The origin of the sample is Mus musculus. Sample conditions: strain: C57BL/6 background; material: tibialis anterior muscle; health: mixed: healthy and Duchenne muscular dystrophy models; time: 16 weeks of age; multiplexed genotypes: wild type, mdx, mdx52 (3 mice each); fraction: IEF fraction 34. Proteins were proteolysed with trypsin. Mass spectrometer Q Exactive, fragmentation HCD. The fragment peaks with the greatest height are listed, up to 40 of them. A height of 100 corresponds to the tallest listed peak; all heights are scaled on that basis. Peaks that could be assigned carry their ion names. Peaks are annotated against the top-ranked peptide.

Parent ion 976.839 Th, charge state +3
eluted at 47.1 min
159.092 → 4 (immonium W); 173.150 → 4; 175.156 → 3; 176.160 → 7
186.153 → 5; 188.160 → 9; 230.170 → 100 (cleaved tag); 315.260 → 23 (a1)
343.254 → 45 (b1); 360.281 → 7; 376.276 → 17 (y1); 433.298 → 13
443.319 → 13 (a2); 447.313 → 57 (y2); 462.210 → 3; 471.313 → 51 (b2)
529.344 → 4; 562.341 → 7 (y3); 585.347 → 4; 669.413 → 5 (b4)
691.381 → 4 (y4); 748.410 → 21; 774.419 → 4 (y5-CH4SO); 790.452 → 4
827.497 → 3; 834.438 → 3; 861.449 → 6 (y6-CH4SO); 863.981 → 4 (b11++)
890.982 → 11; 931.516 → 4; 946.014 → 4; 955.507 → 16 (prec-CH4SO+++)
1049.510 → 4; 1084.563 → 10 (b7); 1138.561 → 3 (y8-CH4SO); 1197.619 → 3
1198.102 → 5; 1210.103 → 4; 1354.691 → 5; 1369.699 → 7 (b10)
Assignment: (tmt)-LQPTWNDLGDK(tmt)YNSM(ox)EDAK(tmt), probability 0.99
Calculated mass: 2927.4944 Da | Share of listed intensity explained: 74% | Bonds covered: 10 of 18 | Taxon: Mus musculus | Order taken from the database: P3-T4, W5-D7, L8-D10, Y12-M15